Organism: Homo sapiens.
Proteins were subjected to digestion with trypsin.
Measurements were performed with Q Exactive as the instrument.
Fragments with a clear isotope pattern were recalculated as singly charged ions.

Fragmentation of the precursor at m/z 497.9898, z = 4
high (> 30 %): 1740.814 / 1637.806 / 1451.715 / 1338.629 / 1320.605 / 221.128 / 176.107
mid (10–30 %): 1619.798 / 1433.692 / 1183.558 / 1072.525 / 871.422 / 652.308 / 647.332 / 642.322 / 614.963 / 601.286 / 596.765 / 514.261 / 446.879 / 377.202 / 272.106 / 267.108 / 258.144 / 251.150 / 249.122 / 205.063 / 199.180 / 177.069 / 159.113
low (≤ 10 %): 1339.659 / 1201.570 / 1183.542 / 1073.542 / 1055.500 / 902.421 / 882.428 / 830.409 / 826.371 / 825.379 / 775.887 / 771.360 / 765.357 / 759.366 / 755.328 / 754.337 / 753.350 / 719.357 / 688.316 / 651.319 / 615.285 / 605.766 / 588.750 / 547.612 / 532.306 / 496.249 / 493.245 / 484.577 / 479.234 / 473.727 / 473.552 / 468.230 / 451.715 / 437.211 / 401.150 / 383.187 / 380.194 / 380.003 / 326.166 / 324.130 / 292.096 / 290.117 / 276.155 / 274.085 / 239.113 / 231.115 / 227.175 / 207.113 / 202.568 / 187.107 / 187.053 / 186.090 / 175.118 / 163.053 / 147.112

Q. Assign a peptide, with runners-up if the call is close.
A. FTCSVLHEGLHNHHTEK (firm, 99%)

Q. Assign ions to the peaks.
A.
147.112 → y1
159.113 → int. SV-CO
177.069 → int. TC-CO
187.053 → int. TC-H2O
187.107 → int. SV
205.063 → int. TC
221.128 → a2
231.115 → b2-H2O
239.113 → int. HT
249.122 → b2
251.150 → int. LH
258.144 → y2-H2O
267.108 → int. HE
272.106 → int. CSV-H2O
274.085 → int. TCS-H2O
276.155 → y2
290.117 → int. CSV
292.096 → int. TCS
324.130 → int. HEG
326.166 → y5^2+
377.202 → y3
380.194 → int. LHE
383.187 → y6^2+
437.211 → int. LHEG
446.879 → b12^3+
451.715 → y7^2+
484.577 → y12^3+
496.249 → y4-H2O
514.261 → y4
601.286 → y10^2+
651.319 → b6
765.357 → y6
775.887 → y13^2+
902.421 → y7
1055.500 → y9-NH3
1072.525 → y9
1183.558 → y10-H2O
1201.570 → y10
1320.605 → b12-H2O
1338.629 → b12
1433.692 → y12-H2O
1451.715 → y12
1619.798 → y14-H2O
1637.806 → y14
1740.814 → y15

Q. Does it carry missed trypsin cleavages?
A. Missed sites: 0.

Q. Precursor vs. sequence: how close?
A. The calculated m/z is 497.9903, so the error is -1.1 ppm.